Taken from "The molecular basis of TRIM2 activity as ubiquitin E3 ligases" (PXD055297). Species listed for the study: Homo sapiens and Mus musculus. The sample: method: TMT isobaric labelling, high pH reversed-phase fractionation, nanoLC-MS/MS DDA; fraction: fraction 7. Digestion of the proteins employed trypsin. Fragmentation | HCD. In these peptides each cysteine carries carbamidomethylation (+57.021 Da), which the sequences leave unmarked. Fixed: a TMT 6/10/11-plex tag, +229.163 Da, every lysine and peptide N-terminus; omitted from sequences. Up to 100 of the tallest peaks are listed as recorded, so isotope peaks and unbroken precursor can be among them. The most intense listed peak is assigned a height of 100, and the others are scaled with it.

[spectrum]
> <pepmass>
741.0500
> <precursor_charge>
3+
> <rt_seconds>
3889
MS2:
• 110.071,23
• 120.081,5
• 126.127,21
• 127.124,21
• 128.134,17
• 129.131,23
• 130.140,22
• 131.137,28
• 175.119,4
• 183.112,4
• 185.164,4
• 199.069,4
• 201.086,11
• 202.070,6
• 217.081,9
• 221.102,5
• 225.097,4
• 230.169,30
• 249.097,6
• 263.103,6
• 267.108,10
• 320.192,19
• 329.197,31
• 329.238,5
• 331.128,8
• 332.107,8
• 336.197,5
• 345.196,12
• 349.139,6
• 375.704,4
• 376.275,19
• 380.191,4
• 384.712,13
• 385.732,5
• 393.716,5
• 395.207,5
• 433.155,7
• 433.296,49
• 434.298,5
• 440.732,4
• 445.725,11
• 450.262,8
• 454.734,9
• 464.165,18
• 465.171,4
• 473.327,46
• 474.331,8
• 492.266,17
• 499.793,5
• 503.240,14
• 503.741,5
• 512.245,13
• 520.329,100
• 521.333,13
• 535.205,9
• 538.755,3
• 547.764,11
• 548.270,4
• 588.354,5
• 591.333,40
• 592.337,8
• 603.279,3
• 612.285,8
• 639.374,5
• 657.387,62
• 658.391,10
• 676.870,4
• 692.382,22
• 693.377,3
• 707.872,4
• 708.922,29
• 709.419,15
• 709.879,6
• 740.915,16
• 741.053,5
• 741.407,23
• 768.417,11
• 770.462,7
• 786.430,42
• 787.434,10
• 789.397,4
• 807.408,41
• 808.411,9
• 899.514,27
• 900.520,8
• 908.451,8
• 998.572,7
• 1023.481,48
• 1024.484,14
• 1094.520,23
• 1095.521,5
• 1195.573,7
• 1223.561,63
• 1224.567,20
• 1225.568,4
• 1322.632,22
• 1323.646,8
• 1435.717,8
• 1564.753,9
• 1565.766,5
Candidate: DFVTDTDAEVLEHSGK (0.99)
Precursor error: -1.5 ppm | Share of listed intensity explained: 76% | Backbone bonds with an ion: 15 of 15 | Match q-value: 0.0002 | Neutral mass: 2220.128 Da
Fragment matches:
520.329  y3+
1223.561  b9+
657.387  y4+
433.296  y2+
1023.481  b7+
786.430  y5+
807.408  b5+
591.333  b3+
329.197  y4++
230.169  cleaved tag
131.137  tag reporter
899.514  y6+
129.131  tag reporter
1094.520  b8+
110.071  H immonium
130.140  tag reporter
1322.632  b10+
692.382  b4+
127.124  tag reporter
126.127  tag reporter
1224.567  b9+ isotope
376.275  y1+
320.192  y4-H2O++
128.134  tag reporter
492.266  b2+
1024.484  b7+ isotope
521.333  y3+ isotope
384.712  y5-H2O++
345.196  b1+
768.417  y5-H2O+
201.086  int AE
267.108  int EH
787.434  y5+ isotope
658.391  y4+ isotope
217.081  int TD
1564.753  b12+
808.411  b5+ isotope
592.337  b3+ isotope
900.520  y6+ isotope
908.451  b6+
450.262  y6++
1435.717  b11+
1323.646  b10+ isotope
332.107  int DTD
1195.573  a9+
433.155  int TDTD
249.097  int EH-H2O
639.374  y4-H2O+
499.793  y7++
1095.521  b8+ isotope
120.081  F immonium
741.053  parent+++
434.298  y2+ isotope
393.716  y5++
1565.766  b12+ isotope
380.191  int LEH
1225.568  b9+ 2nd isotope
225.097  int HS
707.872  y11++
199.069  int TD-H2O
789.397  b5-H2O+